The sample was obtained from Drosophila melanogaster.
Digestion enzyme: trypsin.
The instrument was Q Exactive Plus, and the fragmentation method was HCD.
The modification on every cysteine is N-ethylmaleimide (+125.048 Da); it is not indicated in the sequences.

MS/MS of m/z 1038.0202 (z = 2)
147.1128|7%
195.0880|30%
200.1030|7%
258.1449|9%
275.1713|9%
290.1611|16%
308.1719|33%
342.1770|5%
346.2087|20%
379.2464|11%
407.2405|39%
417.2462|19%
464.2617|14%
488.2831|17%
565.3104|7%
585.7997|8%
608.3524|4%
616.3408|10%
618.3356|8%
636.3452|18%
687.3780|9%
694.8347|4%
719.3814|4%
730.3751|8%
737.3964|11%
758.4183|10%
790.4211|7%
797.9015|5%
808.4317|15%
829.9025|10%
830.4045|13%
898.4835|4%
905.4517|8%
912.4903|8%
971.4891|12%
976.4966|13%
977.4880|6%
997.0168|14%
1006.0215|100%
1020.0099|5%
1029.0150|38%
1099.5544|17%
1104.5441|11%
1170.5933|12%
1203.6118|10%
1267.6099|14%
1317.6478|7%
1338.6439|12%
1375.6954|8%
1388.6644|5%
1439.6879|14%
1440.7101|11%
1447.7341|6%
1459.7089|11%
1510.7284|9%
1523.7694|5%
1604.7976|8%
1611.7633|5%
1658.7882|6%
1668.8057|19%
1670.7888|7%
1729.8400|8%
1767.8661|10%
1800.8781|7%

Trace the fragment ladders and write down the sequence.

For precursor m/z 1038.0202 and charge 2+: neutral mass 2074.026 Da.

y ladder, read from the C-terminal end, beginning with water plus a proton (19.018):
y1 147.1128: +128.0950 = K
y2 275.1713: +128.0585 = Q
y3 346.2087: +71.0374 = A
y4 417.2462: +71.0375 = A
y5 488.2831: +71.0369 = A
y6 616.3408: +128.0577 = Q
y7 687.3780: +71.0372 = A
y8 758.4183: +71.0403 = A
y9 905.4517: +147.0334 = M(+15.99)
y10 976.4966: +71.0449 = A
y11 1104.5441: +128.0475 = Q
y12 1267.6099: +163.0658 = Y
y13 1338.6439: +71.0340 = A
y14 1439.6879: +101.0440 = T
y15 1510.7284: +71.0405 = A
y17 1668.8057: +158.0773 = tentatively A + S, or G + T, order unknown
y18 1767.8661: +99.0604 = V
Step from the final y ion to the whole peptide (MH+): 307.17 = a gap, left open

b series, read from the N-terminus, starting from a proton (1.007):
b2 195.0880: +194.0807 = tentatively G + H, order unknown
b3 308.1719: +113.0839 = L/I
b4 407.2405: +99.0686 = V
b5 464.2617: +57.0212 = G
b6 565.3104: +101.0487 = T
b7 636.3452: +71.0348 = A
b8 737.3964: +101.0512 = T
b9 808.4317: +71.0353 = A
b10 971.4891: +163.0574 = Y
b11 1099.5544: +128.0653 = Q
b12 1170.5933: +71.0389 = A
b14 1388.6644: +218.0711 = tentatively A + M(+15.99), or M + S, order unknown
b15 1459.7089: +71.0445 = A
b17 1658.7882: +199.0793 = tentatively A + Q, order unknown
b18 1729.8400: +71.0518 = A
b19 1800.8781: +71.0381 = A
Mass difference, last b ion to MH+ minus H2O: 256.14 = tentatively K + Q, order unknown

From these steps alone: [gap 194.0807]LVGTATAYQAM(ox)AAQAAAQK. Read L as L or I.

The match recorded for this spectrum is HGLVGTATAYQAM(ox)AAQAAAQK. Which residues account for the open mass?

HG weighs 194.080, for the gap of 194.0807.
Peptide mass: 2074.027 Da (calculated).

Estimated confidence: secure
Fragment annotation:
parent-CH4SO++	1006.0215
b4	407.2405
parent-H2O++	1029.0150
b3	308.1719
b2	195.0880
y3	346.2087
y4	417.2462
y17	1668.8057
b7	636.3452
y5	488.2831
b11	1099.5544
b3-H2O	290.1611
b9	808.4317
b5	464.2617
y12	1267.6099
y14	1439.6879
b17++ M+1	830.4045
y10	976.4966
b12	1170.5933
b10	971.4891
y13	1338.6439
y11	1104.5441
b8	737.3964
b15	1459.7089
a4	379.2464
b17++	829.9025
y8	758.4183
y6	616.3408
y18	1767.8661
y12-CH4SO	1203.6118
y7	687.3780
y15	1510.7284
y2	275.1713
y2-NH3	258.1449
y10-CH4SO	912.4903
y14-CH4SO	1375.6954
y9	905.4517
b18	1729.8400
b12++	585.7997
y17-CH4SO	1604.7976
b7-H2O	618.3356
b6	565.3104
b19	1800.8781
y1	147.1128
b9-H2O	790.4211
int QA	200.1030
b17	1658.7882
b16-CH4SO	1523.7694
int AAQA	342.1770
b14	1388.6644
b14++	694.8347
b8-H2O	719.3814
a7	608.3524